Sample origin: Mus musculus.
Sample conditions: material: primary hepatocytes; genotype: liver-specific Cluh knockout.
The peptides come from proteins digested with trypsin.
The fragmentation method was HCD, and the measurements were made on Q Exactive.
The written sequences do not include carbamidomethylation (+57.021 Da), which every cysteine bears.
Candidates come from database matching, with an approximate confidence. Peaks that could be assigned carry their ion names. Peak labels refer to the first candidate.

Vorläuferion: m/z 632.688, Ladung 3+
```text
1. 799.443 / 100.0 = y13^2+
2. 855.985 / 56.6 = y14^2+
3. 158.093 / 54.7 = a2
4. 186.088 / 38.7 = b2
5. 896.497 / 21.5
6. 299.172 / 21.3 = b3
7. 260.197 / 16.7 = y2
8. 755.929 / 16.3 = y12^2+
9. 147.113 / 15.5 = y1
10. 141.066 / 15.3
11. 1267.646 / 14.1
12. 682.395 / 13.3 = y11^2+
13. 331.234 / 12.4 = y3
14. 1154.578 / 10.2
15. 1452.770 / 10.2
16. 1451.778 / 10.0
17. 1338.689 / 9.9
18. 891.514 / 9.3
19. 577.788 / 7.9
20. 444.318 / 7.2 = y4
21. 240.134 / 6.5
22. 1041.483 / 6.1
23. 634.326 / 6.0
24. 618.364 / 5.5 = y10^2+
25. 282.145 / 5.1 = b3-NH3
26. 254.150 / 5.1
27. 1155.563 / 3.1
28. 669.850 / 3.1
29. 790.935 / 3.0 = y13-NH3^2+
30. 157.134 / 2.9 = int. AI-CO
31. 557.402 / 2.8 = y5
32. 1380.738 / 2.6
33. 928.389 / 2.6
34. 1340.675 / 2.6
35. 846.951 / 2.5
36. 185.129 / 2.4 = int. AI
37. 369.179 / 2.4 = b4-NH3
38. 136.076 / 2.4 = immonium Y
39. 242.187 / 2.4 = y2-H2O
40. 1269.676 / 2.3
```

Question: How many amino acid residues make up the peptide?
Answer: It has 16 residues.

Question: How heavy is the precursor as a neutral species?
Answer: 1895.042 Da, the result of (m/z minus 1.00728) times 3.

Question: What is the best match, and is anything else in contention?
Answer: {"NAISFQMYRDIILALK": "99%"}

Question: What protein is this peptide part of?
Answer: Enoyl-CoA delta isomerase 2 (Eci2, Q9WUR2), residues 160 to 175.

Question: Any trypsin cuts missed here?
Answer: missed=1; after R9.

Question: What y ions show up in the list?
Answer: y1, y2, y3, y4, y5, y10, y11, y12, y13 and y14.